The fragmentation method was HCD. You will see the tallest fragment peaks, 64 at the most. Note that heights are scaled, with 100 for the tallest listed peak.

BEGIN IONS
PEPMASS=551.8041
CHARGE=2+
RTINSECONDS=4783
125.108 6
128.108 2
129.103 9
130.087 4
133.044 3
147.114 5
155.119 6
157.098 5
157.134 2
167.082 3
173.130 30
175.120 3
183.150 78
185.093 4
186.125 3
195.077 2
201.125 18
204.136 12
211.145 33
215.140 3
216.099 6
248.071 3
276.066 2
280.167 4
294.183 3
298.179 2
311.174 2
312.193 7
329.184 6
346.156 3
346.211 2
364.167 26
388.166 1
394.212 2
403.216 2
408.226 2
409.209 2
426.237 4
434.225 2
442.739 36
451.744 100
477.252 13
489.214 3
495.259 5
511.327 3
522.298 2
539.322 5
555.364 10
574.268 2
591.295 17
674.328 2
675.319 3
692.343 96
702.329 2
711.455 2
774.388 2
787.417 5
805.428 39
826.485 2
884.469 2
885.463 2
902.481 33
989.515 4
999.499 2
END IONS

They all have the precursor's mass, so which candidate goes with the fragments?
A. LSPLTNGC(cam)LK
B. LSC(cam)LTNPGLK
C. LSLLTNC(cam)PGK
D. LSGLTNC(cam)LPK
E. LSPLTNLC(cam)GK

E (LSPLTNLC(cam)GK). Match counts for b and y ions: 12 for A, 6 for B, 7 for C, 6 for D and 14 for E.

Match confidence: very high
Identified fragments:
ion	m/z
y8++	451.744
y6+	692.343
internal-PL-CO	183.150
y7+	805.428
y8-H2O++	442.739
y8+	902.481
internal-PL	211.145
a2+	173.130
y3+	364.167
b2+	201.125
y5+	591.295
y4+	477.252
y2+	204.136
y1-H2O+	129.103
internal-PLT	312.193
internal-LTN	329.184
internal-TN	216.099
y9++	495.259
internal-PLTNL	539.322
y1+	147.114
internal-SP-CO	157.098
y7-H2O+	787.417
internal-PLTN	426.237
internal-SP	185.093
b3-H2O+	280.167
y9+	989.515
y1-NH3+	130.087
imm. C(cam)	133.044
y2-H2O+	186.125
y6-NH3+	675.319
internal-LT	215.140
y3-H2O+	346.156
internal-TNLC(cam)	489.214
internal-PLT-H2O	294.183
internal-SP-H2O	167.082
y5-NH3+	574.268
b3+	298.179
y7-H2O++	394.212
y8-NH3+	885.463
y7++	403.216
y8-H2O+	884.469
internal-LTN-H2O	311.174
y6-H2O+	674.328
internal-NLC(cam)	388.166